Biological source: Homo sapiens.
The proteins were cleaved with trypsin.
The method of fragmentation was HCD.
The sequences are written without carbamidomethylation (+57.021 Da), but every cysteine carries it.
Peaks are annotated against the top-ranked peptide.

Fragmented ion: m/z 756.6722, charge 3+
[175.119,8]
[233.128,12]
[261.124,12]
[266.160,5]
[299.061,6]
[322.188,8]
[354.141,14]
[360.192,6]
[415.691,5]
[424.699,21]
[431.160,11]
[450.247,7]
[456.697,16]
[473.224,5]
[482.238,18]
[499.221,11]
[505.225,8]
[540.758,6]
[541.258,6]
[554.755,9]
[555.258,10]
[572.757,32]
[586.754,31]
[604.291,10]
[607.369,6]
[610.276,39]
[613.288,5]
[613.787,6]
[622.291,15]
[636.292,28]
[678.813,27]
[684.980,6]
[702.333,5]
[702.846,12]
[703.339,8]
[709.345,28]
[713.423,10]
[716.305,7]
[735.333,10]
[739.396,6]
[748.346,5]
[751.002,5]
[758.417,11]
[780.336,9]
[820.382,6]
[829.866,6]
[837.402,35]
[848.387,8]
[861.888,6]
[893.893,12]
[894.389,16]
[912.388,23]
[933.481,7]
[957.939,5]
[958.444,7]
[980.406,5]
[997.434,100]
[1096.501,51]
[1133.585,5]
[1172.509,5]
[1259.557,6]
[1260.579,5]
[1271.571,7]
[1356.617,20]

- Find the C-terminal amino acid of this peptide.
  Arginine (R)

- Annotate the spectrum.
  175.119 y1; 233.128 int PY-CO; 261.124 int PY; 266.160 int HK; 322.188 y2; 354.141 b3; 360.192 int PYV; 431.160 int PGEM[Oxidation]; 450.247 y3; 456.697 b8^2; 482.238 b4; 499.221 y7^2; 505.225 b9^2; 586.754 b10^2; 610.276 y4; 636.292 b11^2; 678.813 y10^2; 709.345 y5; 716.305 b12^2; 751.002 precursor-NH3^3; 780.336 b13^2; 820.382 y6-NH3; 829.866 b14^2; 837.402 y6; 848.387 b8-CH4SO; 861.888 y14-CH4SO^2; 893.893 y14^2; 894.389 y14^2+i; 912.388 b8; 957.939 y15^2; 958.444 y15^2+i; 980.406 y7-NH3; 997.434 y7; 1096.501 y8; 1172.509 b10; 1259.557 y9; 1271.571 b11; 1356.617 y10

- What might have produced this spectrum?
  DTHKPGEM[Oxidation]PYVCQVCQFR [0.99]

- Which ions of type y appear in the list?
  y1, y2, y3, y4, y5, y6, y7, y8, y9, y10, y14 and y15.